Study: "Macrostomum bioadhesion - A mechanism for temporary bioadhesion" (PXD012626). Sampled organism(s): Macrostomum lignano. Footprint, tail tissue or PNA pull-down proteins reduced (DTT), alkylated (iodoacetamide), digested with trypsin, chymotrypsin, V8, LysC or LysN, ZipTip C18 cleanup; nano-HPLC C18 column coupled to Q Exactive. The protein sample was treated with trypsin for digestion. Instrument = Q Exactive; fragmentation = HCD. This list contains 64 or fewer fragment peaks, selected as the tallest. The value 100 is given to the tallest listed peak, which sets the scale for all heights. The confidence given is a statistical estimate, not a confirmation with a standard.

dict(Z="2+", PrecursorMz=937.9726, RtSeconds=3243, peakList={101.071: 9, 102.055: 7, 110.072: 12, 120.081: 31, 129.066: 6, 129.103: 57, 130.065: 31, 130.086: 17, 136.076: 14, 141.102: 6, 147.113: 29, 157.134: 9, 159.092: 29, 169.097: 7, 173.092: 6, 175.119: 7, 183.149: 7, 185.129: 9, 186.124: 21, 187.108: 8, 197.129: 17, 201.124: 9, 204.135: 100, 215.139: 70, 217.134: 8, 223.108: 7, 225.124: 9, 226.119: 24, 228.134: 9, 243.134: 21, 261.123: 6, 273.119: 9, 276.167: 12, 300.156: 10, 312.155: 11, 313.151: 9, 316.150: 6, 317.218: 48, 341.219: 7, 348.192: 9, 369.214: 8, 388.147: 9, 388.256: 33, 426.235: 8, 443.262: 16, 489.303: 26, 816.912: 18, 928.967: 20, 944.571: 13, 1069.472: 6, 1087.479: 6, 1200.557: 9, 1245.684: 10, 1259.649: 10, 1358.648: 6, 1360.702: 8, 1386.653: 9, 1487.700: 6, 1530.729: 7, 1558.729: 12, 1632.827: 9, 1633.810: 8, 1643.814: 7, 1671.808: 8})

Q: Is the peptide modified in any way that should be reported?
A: Modifications to report: none.

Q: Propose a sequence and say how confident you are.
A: EISGQDWDRLWTALGK
Probability correct: 0.99

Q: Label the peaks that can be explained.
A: 204.14 [y(2)+], 215.14 [a(2)+], 129.10 [y(1)-H2O+], 317.22 [y(3)+], 388.26 [y(4)+], 159.09 [W immonium], 147.11 [y(1)+], 489.30 [y(5)+], 186.12 [y(2)-H2O+], 243.13 [b(2)+], 928.97 [p-H2O++], 816.91 [y(14)++], 130.09 [y(1)-NH3+], 944.57 [y(8)+], 1558.73 [b(13)+], 312.16 [b(3)-H2O+], 1245.68 [y(10)+], 101.07 [Q immonium], 157.13 [internal-AL-CO], 1200.56 [b(10)+], 388.15 [internal-SGQD], 1386.65 [b(11)+], 185.13 [internal-AL], 201.12 [internal-IS], 1632.83 [y(14)+], 225.12 [b(2)-H2O+], 273.12 [internal-SGQ], 1671.81 [b(14)+], 1360.70 [y(11)+], 187.11 [y(2)-NH3+], 1530.73 [a(13)+], 102.06 [a(1)+], 1643.81 [a(14)+], 1087.48 [b(9)+], 1487.70 [b(12)+], 1358.65 [a(11)+], 1069.47 [b(9)-H2O+], 173.09 [internal-TA]

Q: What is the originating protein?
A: Tropomodulin (BOX15_Mlig002724g1, A0A267ETV0), residues 216 to 231; it is shared, with other genes numbering 3.

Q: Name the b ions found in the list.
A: b2, b9, b10, b11, b12, b13 and b14.